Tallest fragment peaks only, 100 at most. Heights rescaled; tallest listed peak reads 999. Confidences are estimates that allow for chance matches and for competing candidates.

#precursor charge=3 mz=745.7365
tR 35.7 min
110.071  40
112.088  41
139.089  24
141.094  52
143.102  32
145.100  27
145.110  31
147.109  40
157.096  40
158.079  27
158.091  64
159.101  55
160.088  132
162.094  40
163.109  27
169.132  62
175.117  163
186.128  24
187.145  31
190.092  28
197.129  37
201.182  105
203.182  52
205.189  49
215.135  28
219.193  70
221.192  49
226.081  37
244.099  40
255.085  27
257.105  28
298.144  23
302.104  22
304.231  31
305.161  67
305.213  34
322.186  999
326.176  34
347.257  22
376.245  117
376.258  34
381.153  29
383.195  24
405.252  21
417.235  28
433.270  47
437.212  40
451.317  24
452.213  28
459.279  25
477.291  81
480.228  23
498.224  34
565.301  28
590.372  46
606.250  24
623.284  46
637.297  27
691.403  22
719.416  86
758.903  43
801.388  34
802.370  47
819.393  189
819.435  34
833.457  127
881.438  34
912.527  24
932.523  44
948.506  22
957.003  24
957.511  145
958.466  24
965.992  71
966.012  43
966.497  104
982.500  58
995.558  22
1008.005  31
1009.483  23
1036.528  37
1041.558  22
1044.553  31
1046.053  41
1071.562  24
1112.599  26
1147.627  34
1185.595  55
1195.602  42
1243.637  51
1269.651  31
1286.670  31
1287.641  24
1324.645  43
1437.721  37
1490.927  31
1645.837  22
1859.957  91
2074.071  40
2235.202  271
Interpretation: (itraq8)-ATLENVTNLRPVGEDFR
Reliability: very strong, 99%
Calculated monoisotopic mass: 2234.1962 Da
Error: -3.8 ppm
Bonds covered: 12 of 16
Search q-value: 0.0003
Protein's organism: Mus musculus
Precursor neutral mass: 2234.188 Da
Residues the ladder does not order: T7-N8, L9-R10, P11-V12, G13-E14
Annotation:
- 322.186: y2
- 2235.202: prec
- 819.393: y7
- 175.117: y1
- 957.511: b15++
- 833.457: b5
- 376.245: b1
- 1859.957: y16
- 719.416: b4
- 477.291: b2
- 305.161: y2-NH3
- 158.091: y1-NH3
- 169.132: internal-PV-CO
- 1185.595: y10-NH3
- 802.370: y7-NH3
- 590.372: b3
- 623.284: y5
- 932.523: b6
- 758.903: y13++
- 437.212: y3
- 157.096: internal-VG
- 197.129: internal-PV
- 305.213: whole tag
- 801.388: y7-H2O
- 1147.627: b8
- 1286.670: y11-NH3
- 459.279: b2-H2O
- 606.250: y5-NH3
- 958.466: y8-NH3
- 1071.562: y9-NH3
- 1645.837: y14
- 948.506: b15-H2O++

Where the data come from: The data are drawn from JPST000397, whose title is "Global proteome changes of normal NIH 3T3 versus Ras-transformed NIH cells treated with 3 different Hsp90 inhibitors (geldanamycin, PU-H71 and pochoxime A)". Source species: Mus musculus. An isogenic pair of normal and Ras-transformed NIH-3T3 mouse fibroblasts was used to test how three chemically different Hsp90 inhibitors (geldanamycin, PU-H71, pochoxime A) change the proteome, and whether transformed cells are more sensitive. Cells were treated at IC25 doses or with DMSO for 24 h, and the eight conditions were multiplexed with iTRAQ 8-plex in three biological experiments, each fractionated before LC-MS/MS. Conditions of this sample: material: cultured fibroblast cells; time: 24 h treatment; medium: DMEM with 10% fetal bovine serum; mixed in run: normal NIH-3T3 and Ras-transformed NIH-3T3 cells treated with vehicle (DMSO), geldanamycin, PU-H71 or pochoxime A. Proteolysis was carried out with trypsin. The mass spectrometer used for acquisition was TripleTOF 5600.